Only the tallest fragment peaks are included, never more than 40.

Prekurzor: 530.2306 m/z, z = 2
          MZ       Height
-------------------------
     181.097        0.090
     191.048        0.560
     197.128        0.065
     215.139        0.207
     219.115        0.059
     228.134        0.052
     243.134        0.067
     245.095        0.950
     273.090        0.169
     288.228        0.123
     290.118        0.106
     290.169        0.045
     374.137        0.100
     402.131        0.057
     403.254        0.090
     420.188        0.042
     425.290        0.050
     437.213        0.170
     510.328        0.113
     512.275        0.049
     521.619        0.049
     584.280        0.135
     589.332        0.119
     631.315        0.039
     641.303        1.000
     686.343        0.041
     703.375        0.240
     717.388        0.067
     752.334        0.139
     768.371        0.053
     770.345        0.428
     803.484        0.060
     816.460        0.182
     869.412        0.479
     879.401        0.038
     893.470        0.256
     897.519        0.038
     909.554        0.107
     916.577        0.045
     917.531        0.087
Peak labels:
- 437.213: y3 +FDR
- 584.280: y4 +F
- 641.303: y5 +G
- 770.345: y6 +E
- 869.412: y7 +V
- 191.048: b1 +[+43.0058]-M[+15.9949]
- 290.118: b2 +V
- 420.188: y3-NH3
- 752.334: y6-H2O
Top hit: [+43.0058]-M[+15.9949]VEGFFDR (confidence 99%)
Modifications: carbamylation on the N-terminus and oxidation on M1
Elemental formula: C46H66N12O15S
Matched intensity: 45%

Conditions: Source organism: Homo sapiens. The sample: strain: BT-474; material: cultured breast cancer cells; extract: full proteome, hydrophilic strong anion exchange fractionation; fraction: 16. The peptides come from proteins digested with trypsin. The fragmentation method was HCD.